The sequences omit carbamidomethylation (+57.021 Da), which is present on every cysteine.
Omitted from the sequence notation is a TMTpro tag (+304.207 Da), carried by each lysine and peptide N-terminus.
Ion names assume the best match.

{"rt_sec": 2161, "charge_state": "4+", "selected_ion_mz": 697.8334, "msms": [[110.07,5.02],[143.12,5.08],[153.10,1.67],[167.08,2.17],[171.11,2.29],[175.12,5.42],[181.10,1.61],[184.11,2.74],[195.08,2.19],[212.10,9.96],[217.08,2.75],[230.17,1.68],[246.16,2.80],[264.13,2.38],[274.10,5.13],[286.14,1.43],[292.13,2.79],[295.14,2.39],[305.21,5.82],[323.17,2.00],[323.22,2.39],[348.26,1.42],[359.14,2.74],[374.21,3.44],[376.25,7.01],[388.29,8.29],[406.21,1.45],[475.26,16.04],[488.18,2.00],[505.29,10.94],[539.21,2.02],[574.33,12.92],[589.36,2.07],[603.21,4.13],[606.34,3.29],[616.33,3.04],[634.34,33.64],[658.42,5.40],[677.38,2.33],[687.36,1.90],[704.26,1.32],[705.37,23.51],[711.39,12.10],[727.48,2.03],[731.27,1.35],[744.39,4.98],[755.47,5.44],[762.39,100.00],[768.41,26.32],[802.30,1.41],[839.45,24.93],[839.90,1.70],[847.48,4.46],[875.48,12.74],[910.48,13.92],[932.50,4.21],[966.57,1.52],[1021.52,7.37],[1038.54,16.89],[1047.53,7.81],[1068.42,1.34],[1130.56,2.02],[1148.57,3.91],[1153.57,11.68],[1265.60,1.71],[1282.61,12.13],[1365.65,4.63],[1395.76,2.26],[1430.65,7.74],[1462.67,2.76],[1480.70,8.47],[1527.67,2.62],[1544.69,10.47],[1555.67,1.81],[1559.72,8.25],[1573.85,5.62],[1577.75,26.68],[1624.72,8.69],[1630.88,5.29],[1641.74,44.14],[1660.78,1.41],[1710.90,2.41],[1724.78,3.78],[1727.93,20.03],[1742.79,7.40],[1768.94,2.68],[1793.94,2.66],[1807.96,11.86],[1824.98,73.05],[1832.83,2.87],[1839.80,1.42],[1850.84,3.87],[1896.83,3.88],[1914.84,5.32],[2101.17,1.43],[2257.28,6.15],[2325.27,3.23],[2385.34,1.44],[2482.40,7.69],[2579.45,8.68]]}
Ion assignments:
| m/z | ion |
|---|---|
| 175.12 | y1 |
| 246.16 | y2 |
| 374.21 | y3 |
| 475.26 | y4 |
| 574.33 | y5 |
| 711.39 | y6 |
| 768.41 | y7 |
| 839.45 | y8 |
| 910.48 | y9 |
| 1038.54 | y10 |
| 1153.57 | y11 |
| 1282.61 | y12 |
| 376.25 | b1 |
| 505.29 | b2 |
| 634.34 | b3 |
| 705.37 | b4 |
| 762.39 | b5 |
| 875.48 | b6 |
| 932.50 | b7 |
| 1047.53 | b8 |
| 1148.57 | b9 |
| 1021.52 | y10-NH3 |
| 1365.65 | y13-CH4SO |
| 1724.78 | y16-NH3 |
| 1839.80 | y17-NH3 |
| 1896.83 | y18-NH3 |
| 616.33 | b3-H2O |
| 687.36 | b4-H2O |
| 744.39 | b5-H2O |
| 1130.56 | b9-H2O |
| 348.26 | a1 |
| 606.34 | a3 |
| 677.38 | a4 |
| 847.48 | a6 |
| 143.12 | int GI-CO |
| 171.11 | int GI |
| 184.11 | int PN-CO |
| 212.10 | int PN |
| 217.08 | int DT |
| 274.10 | int GDT |
| 286.14 | int IGD |
| 359.14 | int PNM[Oxidation] |
| 488.18 | int PNM[Oxidation]E |
| 603.21 | int PNM[Oxidation]ED |
| 731.27 | int PNM[Oxidation]EDQ |
| 110.07 | Imm-H |
| 305.21 | tag ion |
Potential peptides:
1) AEEAGIGDTPNM[Oxidation]EDQAAGHVTQAR [99%]
PTMs: oxidation on M12
Theoretical neutral mass: 2787.3054 Da
Error: -0.3 ppm
Matched intensity: 56%

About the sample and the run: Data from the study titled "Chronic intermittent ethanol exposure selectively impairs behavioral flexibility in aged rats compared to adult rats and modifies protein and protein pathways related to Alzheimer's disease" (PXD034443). The sample originates from Rattus norvegicus. The peptides come from proteins digested with trypsin. Instrument = Q Exactive HF.